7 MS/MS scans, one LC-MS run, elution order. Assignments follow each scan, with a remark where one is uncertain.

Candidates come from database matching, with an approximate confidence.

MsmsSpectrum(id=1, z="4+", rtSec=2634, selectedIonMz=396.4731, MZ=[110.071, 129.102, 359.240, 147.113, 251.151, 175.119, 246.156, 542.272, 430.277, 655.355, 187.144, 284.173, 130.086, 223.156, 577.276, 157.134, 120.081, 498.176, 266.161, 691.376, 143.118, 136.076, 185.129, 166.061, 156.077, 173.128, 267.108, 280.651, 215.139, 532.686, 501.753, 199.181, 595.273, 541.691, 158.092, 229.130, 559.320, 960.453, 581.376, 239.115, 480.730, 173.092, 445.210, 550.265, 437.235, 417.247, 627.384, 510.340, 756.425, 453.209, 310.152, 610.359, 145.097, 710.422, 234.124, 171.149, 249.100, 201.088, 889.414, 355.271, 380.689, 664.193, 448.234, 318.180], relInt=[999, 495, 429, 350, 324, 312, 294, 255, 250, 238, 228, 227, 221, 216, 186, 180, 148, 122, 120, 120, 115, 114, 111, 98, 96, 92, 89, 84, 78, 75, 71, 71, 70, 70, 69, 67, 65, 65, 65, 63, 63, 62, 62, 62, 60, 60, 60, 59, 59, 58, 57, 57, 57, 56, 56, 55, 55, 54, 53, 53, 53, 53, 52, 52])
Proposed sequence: IATHLHAEEAIIHK (probable)
Annotation:
ion	m/z
y(1)	147.113
y(2)	284.173
y(4)	510.340
y(5)	581.376
y(6)	710.422
b(2)	185.129
b(8)^2+	437.235
b(9)^2+	501.753
y(1)-18	129.102
y(1)-17	130.086
y(2)-18	266.161
a(2)	157.134
int ATH	310.152
immonium H	110.071

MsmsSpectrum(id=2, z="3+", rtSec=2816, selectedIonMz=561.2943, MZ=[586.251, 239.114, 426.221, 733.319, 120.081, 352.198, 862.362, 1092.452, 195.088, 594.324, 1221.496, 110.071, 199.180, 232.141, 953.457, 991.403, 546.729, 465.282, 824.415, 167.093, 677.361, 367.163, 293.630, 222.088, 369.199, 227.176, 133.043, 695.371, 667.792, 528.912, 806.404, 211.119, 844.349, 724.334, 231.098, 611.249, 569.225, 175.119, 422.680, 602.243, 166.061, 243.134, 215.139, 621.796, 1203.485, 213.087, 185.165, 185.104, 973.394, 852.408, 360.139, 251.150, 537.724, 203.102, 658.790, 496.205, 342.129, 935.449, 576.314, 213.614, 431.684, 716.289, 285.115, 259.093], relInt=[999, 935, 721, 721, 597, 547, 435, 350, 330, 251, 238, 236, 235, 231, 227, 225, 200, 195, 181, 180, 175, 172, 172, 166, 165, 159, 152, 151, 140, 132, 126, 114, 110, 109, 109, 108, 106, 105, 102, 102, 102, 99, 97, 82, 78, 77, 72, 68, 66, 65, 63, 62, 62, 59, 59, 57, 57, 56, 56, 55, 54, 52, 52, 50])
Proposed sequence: VINIWGADHHGHVAR (possible)
Annotation:
ion	m/z
y(1)	175.119
y(11)^2+	621.796
b(8)-17	852.408
a(2)	185.165
immonium H	110.071

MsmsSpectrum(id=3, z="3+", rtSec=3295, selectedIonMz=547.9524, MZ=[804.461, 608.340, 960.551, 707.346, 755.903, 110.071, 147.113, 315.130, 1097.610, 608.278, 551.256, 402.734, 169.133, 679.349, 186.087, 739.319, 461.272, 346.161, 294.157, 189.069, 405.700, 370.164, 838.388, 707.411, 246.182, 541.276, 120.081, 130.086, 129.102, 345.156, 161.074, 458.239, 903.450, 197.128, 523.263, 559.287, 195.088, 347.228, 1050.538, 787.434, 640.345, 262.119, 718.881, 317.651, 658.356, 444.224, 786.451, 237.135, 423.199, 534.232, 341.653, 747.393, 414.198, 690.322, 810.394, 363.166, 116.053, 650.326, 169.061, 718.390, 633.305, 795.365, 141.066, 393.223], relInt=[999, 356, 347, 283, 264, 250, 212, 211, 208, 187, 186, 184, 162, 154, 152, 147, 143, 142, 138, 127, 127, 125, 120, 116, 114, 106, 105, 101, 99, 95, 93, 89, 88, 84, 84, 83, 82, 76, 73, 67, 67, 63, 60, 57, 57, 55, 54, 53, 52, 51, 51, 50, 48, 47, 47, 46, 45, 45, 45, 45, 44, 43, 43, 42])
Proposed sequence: MGQEVHGVPVFNTVK (confident)
Annotation:
ion	m/z
y(1)	147.113
y(2)	246.182
y(3)	347.228
y(4)	461.272
y(5)	608.340
y(6)	707.411
y(7)	804.461
y(7)^2+	402.734
y(9)	960.551
y(10)	1097.610
y(14)^2+	755.903
b(2)	189.069
b(6)^2+	341.653
b(7)	739.319
b(7)^2+	370.164
b(8)	838.388
y(1)-18	129.102
y(1)-17	130.086
y(7)-18	786.451
y(7)-17	787.434
y(13)-18^2+	718.390
y(13)-17^2+	718.881
y(14)-17^2+	747.393
b(13)-17^2+	690.322
a(2)	161.074
a(8)	810.394
int VP-28	169.133
int GQ	186.087
int HG	195.088
int VP	197.128
int VH	237.135
int FN	262.119
int VHG	294.157
int GQE	315.130
int FNT-18	345.156
int FNT	363.166
int VHGV	393.223
int GQEV	414.198
int EVHG	423.199
int PVFN	458.239
int PVFNT	559.287
int PVFNTV	658.356
immonium H	110.071
immonium F	120.081

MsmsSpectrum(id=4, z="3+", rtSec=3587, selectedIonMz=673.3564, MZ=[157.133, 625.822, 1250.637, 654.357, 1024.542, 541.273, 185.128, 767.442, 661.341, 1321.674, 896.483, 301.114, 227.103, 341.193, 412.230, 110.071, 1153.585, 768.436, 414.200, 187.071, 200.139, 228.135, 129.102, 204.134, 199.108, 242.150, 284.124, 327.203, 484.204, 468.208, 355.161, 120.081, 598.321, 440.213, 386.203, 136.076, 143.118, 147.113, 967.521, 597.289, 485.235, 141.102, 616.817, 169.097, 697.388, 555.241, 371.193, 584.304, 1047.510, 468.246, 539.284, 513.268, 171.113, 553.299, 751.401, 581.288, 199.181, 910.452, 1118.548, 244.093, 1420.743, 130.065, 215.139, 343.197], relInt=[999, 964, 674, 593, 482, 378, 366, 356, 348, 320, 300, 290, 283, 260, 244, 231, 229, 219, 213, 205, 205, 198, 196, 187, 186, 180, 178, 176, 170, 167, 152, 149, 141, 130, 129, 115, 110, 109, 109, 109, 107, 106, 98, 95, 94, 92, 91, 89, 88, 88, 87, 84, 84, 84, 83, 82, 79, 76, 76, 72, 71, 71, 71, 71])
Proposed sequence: ALGENLVAPEGAEIIEAHGK (confident)
Annotation:
ion	m/z
y(1)	147.113
y(2)	204.134
y(3)	341.193
y(4)	412.230
y(5)	541.273
y(6)	654.357
y(7)	767.442
y(8)	896.483
y(9)	967.521
y(10)	1024.542
y(11)	1153.585
y(12)	1250.637
y(12)^2+	625.822
y(13)	1321.674
y(13)^2+	661.341
y(14)	1420.743
b(2)	185.128
b(3)	242.150
b(4)	371.193
b(5)	485.235
b(6)	598.321
b(7)	697.388
y(1)-18	129.102
y(12)-18^2+	616.817
b(5)-17	468.208
b(6)-17	581.288
b(8)-17	751.401
a(2)	157.133
a(4)	343.197
int AP-28	141.102
int LG-28	143.118
int AP	169.097
int LG	171.113
int GE	187.071
int PE-28	199.108
int NL-28	200.139
int PE	227.103
int NL	228.135
int EN	244.093
int PEG	284.124
int GEN	301.114
int NLV	327.203
int APEG	355.161
int LGEN	414.200
int PEGAE	484.204
int PEGAEI	597.289
immonium H	110.071

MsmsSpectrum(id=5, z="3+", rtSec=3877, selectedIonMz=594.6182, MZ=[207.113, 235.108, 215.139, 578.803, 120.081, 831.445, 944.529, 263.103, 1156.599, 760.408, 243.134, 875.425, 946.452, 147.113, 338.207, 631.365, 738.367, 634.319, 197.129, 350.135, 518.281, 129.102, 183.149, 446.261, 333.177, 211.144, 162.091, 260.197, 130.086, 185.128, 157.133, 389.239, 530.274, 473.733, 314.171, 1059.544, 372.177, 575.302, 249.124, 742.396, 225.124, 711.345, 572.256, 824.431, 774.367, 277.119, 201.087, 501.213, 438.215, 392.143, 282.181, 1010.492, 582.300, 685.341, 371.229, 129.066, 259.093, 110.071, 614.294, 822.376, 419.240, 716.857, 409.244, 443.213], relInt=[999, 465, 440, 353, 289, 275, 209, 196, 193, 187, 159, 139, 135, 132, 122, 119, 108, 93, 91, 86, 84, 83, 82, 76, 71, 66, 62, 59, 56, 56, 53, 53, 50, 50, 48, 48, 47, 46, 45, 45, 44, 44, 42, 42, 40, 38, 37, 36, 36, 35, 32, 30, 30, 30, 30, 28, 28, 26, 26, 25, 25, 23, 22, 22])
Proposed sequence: SFDFEPLAHYEIGEK (confident)
Annotation:
ion	m/z
y(1)	147.113
y(3)	333.177
y(4)	446.261
y(5)	575.302
y(6)	738.367
y(7)	875.425
y(7)^2+	438.215
y(8)^2+	473.733
y(9)	1059.544
y(9)^2+	530.274
y(10)	1156.599
y(10)^2+	578.803
y(12)^2+	716.857
y(13)^2+	774.367
b(2)	235.108
b(3)	350.135
y(1)-18	129.102
y(1)-17	130.086
y(11)-18^2+	634.319
a(2)	207.113
int LA-28	157.133
int PL-28	183.149
int LA	185.128
int PL	211.144
int FE-28	249.124
int FD	263.103
int FE	277.119
int PLA	282.181
int DFE	392.143
int PLAH	419.240
int PLAHY	582.300
int PLAHYE	711.345
immonium H	110.071
immonium F	120.081
Likely also present: EILAEIEELK (2+, m/z 593.83): b(2) 243.134, y(2) 260.197, y(3) 389.239, y(4) 518.281, y(5) 631.365, y(6) 760.408, y(7) 831.445, y(8) 944.529

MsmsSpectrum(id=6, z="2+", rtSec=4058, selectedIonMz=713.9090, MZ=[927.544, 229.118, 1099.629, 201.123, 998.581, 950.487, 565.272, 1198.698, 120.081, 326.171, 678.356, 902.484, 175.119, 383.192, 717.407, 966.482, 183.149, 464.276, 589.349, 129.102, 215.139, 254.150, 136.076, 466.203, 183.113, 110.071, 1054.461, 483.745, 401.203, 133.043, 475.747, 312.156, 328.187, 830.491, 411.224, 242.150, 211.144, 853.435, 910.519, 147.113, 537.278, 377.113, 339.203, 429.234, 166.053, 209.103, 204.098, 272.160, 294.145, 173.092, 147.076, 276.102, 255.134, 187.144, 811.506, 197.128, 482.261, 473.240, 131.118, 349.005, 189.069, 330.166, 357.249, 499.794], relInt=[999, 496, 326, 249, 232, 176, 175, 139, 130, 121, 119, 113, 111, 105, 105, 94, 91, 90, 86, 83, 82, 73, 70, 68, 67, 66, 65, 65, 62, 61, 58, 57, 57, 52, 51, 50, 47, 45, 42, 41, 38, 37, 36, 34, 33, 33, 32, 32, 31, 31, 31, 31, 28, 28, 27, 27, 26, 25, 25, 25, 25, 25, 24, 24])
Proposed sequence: VEVTAPLQGMILR (confident)
Annotation:
ion	m/z
y(1)	175.119
y(5)	589.349
y(6)	717.407
y(7)	830.491
y(8)	927.544
y(8)^2+	464.276
y(9)	998.581
y(9)^2+	499.794
y(10)	1099.629
y(11)	1198.698
b(2)	229.118
b(3)	328.187
b(4)	429.234
y(8)-17	910.519
b(4)-18	411.224
b(5)-18	482.261
a(2)	201.123
int TA	173.092
int PL-28	183.149
int GM	189.069
int PL	211.144
int LQ	242.150
int VTA-18	254.150
int VTA	272.160
int EVT-18	312.156
int EVT	330.166
int PLQ	339.203
int EVTA	401.203
Likely also present: HAGAEVIC[Carbamidomethyl]TDVGM[Oxidation]AFPLDPPELMAHR (4+, m/z 713.34): b(2) 209.103, b(5) 466.203, b(6) 565.272, b(7) 678.356, y(7) 853.435, y(8) 950.487, b(10) 1054.461

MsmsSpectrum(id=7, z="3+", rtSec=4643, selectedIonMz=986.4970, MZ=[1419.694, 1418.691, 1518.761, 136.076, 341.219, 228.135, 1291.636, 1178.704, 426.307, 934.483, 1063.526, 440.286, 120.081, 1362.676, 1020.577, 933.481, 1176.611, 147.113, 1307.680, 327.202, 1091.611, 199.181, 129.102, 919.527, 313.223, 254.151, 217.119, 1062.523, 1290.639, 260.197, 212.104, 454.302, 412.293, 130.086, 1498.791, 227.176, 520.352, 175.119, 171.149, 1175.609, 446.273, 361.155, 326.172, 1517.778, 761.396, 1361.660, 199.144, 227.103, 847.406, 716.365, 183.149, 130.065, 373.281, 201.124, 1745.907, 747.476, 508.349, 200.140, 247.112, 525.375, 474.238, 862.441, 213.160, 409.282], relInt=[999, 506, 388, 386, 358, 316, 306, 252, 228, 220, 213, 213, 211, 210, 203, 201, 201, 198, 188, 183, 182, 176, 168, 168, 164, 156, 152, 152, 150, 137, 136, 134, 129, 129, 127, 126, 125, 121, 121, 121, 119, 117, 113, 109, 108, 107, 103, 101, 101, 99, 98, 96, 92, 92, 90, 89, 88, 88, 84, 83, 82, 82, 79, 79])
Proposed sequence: ASLMEALMLNQEGYVSEATGDNIFIIK (probable)
Annotation:
ion	m/z
y(1)	147.113
y(2)	260.197
y(3)	373.281
y(4)	520.352
y(6)	747.476
y(8)	919.527
y(9)	1020.577
y(10)	1091.611
y(12)	1307.680
b(7)	716.365
b(8)	847.406
y(1)-18	129.102
y(1)-17	130.086
b(3)-18	254.151
immonium F	120.081
immonium Y	136.076

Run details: Protease used: trypsin. Run on Orbitrap Exploris 480, fragmented with HCD.